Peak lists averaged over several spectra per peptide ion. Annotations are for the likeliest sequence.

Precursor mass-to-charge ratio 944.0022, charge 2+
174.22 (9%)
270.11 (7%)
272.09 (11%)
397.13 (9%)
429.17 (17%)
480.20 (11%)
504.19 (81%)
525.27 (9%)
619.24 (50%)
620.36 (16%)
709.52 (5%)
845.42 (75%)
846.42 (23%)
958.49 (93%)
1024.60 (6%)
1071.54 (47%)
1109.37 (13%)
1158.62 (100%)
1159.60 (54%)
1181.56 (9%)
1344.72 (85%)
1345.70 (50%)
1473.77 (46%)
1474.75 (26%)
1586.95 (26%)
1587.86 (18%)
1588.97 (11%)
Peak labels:
504.19 → y4
619.24 → y5
845.42 → y7
958.49 → y8
480.20 → y8²⁺
1071.54 → y9
1158.62 → y10
1344.72 → y11
1473.77 → y12
1586.95 → y13
272.09 → y2-NH3
397.13 → b4-NH3
525.27 → b5-H2O
1024.60 → b9-H2O
174.22 → a2
620.36 → y5 isotope
846.42 → y7 isotope
1159.60 → y10 isotope
1345.70 → y11 isotope
1474.75 → y12 isotope
1587.86 → y13 isotope
Match: NSVLEWSILLIDQSNR (0.99)
Modified residues: none | Molecular formula: C83H135N23O27 | Calculated monoisotopic mass: 1885.9898 Da | Matched intensity: 93% | Residues whose order the peaks leave open: N1-V3, Q13-R16

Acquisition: Material from Zea mays was analysed. Fragmented by HCD. Low-resolution MS/MS; allow 0.5 m/z on fragment masses.